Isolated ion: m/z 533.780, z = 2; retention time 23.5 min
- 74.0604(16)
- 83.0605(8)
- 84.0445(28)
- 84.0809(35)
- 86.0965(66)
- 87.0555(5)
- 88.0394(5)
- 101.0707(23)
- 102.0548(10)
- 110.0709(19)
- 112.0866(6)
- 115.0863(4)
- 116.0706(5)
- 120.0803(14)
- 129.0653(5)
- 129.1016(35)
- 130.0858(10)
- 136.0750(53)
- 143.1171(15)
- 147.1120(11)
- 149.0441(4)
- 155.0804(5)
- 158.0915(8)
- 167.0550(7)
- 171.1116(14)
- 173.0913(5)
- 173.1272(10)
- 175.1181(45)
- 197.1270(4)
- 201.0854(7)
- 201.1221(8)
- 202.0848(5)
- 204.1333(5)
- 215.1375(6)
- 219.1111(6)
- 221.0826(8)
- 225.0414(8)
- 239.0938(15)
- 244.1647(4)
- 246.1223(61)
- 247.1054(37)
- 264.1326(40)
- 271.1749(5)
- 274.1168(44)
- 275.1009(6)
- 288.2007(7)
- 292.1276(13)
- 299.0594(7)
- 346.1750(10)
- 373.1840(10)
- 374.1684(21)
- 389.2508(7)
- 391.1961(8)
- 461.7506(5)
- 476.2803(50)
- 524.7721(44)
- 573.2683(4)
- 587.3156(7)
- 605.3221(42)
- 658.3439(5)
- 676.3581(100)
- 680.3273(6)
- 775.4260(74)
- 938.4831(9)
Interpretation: QYVAESTLR
Probability: 0.99
Elemental formula: C46H75N13O16 | Theoretical neutral mass: 1065.5455 Da | Share of listed intensity explained: 68% | Backbone bonds with an ion: 8 of 8 | Organism: Phaeodactylum tricornutum | Residues whose order the peaks leave open: none
Assigned peaks: 74.0604 = imm(T), 84.0445 = imm(E-18), 86.0965 = imm(L/I), 101.0707 = a1, 102.0548 = imm(E), 112.0866 = imm(R-17), 136.0750 = imm(Y), 143.1171 = internal-VA-28, 158.0915 = y1-17, 171.1116 = internal-VA, 173.0913 = internal-AE-28, 175.1181 = y1, 197.1270 = internal-TL-18, 201.0854 = internal-AE, 215.1375 = internal-TL, 264.1326 = a2, 271.1749 = y2-17, 274.1168 = b2-18, 275.1009 = b2-17, 288.2007 = y2, 292.1276 = b2, 373.1840 = b3-18, 374.1684 = b3-17, 389.2508 = y3, 391.1961 = b3, 476.2803 = y4, 524.7721 = precursor-18^2, 573.2683 = b5-18, 587.3156 = y5-18, 605.3221 = y5, 658.3439 = y6-18, 676.3581 = y6, 775.4260 = y7, 938.4831 = y8

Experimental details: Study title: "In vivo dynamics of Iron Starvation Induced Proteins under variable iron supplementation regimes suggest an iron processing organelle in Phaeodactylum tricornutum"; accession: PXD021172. The sample originates from Phaeodactylum tricornutum. The sample: material: cells. For digestion, trypsin was used. These spectra were measured on Q Exactive Plus.